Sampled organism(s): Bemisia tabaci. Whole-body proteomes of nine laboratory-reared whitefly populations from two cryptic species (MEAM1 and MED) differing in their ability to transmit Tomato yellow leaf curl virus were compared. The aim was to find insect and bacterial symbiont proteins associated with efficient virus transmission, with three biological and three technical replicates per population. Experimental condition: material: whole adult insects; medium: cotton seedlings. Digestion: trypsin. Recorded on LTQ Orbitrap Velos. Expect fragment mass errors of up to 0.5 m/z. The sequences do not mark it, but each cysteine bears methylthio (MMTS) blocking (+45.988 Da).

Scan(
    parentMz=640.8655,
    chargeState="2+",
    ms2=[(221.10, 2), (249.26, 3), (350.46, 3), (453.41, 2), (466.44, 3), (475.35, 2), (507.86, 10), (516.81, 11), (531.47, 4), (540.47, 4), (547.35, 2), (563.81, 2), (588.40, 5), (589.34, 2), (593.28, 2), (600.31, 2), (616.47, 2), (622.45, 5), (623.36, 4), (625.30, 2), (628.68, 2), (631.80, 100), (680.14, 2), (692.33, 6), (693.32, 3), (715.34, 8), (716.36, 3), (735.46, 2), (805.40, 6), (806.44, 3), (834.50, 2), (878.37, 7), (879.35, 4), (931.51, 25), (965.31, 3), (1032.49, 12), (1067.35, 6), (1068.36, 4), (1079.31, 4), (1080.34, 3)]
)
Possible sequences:
#1 TFTPVFVGTALK [0.90]
Share of listed intensity explained: 63% | Bonds covered: 5 of 11 | Source protein: Elongation factor G, mitochondrial (BEMITA_LOCUS8967, A0A9P0AGG0) | Protein positions: 290-301 | Protein's organism: Bemisia tabaci
Matched peaks: 588.40 [y6] | 735.46 [y7] | 834.50 [y8] | 931.51 [y9] | 466.44 [y9(2+)] | 1032.49 [y10] | 516.81 [y10(2+)] | 249.26 [b2] | 507.86 [y10-H2O(2+)] | 221.10 [a2] | 631.80 [precursor-H2O(2+)] | 589.34 [y6 iso1]